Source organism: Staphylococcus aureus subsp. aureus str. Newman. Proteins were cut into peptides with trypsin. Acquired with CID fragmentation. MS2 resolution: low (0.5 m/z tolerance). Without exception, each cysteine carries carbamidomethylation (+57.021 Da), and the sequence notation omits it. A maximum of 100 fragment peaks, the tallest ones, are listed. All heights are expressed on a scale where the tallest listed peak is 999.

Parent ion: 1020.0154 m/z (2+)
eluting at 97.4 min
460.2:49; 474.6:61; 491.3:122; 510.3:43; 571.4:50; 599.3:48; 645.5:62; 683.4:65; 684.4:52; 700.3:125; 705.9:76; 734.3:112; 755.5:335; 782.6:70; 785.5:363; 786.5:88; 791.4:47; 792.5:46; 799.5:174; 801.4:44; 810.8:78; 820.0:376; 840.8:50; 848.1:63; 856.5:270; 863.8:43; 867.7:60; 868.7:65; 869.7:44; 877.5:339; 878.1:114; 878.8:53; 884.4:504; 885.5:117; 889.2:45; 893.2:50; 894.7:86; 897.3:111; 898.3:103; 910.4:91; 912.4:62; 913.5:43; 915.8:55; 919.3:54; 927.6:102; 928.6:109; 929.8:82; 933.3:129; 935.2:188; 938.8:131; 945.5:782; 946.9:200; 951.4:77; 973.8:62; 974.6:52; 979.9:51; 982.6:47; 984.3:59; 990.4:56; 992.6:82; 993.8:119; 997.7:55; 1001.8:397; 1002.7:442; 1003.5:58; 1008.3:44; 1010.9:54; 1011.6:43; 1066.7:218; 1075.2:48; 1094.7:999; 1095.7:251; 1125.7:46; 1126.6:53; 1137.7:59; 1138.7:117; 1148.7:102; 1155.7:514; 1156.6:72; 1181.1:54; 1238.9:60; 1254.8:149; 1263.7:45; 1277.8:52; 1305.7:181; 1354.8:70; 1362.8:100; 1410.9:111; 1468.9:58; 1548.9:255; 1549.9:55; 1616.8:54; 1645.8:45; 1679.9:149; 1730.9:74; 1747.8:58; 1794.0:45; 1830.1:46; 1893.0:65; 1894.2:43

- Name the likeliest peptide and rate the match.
  GLDDEVRVPLPNGGEMNVK
Confidence: almost certain

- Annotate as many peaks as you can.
  y4 = 491.3, y7 = 734.3, y14²⁺ = 755.5, b7 = 785.5, b7 isotope = 786.5, y15²⁺ = 820.0, a8 = 856.5, y16²⁺ = 877.5, b8 = 884.4, b8 isotope = 885.5, y9-H2O = 927.6, y9-NH3 = 928.6, y17²⁺ = 935.2, y9 = 945.5, a10 = 1066.7, b10 = 1094.7, b10 isotope = 1095.7, y11-H2O = 1137.7, y11-NH3 = 1138.7, y11 = 1155.7, y11 isotope = 1156.6, y12 = 1254.8, a12 = 1277.8, b12 = 1305.7, b13 = 1362.8, y13 = 1410.9, b15 = 1548.9, b15 isotope = 1549.9, b16 = 1679.9, b17 = 1794.0, b18 = 1893.0

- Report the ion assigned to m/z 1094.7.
  Peak m/z 1094.7 -> b10: the first 10 residues (GLDDEVRVPL), charge 1+.